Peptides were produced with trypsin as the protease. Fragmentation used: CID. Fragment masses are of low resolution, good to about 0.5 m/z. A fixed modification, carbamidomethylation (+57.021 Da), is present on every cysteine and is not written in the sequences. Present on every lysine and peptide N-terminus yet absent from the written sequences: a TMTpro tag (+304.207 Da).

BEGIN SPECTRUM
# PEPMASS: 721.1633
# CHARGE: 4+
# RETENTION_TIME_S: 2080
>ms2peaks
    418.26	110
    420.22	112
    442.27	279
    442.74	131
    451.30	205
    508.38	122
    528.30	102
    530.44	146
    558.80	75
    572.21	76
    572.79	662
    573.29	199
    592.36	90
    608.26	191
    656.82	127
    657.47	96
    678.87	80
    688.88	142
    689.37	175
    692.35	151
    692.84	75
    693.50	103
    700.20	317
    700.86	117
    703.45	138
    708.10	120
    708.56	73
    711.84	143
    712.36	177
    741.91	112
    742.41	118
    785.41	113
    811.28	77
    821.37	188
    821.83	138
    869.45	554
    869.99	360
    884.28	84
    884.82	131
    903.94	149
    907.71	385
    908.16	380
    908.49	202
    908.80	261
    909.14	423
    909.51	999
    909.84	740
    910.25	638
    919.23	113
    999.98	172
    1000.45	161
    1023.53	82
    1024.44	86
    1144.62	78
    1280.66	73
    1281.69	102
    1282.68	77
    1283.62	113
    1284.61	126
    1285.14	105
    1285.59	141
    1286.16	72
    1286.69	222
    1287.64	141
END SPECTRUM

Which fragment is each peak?
  451.30 y1
  442.27 y2++
  528.30 y4++
  592.36 y5++
  700.20 y7++
  869.45 y11++
  420.22 b1
  508.38 b3++
  1144.62 b4
  572.79 b4++
  692.35 b7++
  742.41 b8++
  999.98 b13++
  811.28 b14+++
  656.82 b6++ or y6++
  785.41 y9++ or b9++

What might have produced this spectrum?
DKYEPAAVSEQGDKK
Conf.: 99%
Lower-ranked matches: -

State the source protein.
Sodium/potassium-transporting ATPase subunit alpha-1 (ATP1A1, P05023), residues 8 to 22.

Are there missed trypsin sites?
2 found, after K2 and K14.

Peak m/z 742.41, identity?
That peak, m/z 742.41, is b8++: the first 8 residues (DKYEPAAV), charge 2+.

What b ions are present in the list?
b1, b3, b4, b7, b8, b13 and b14.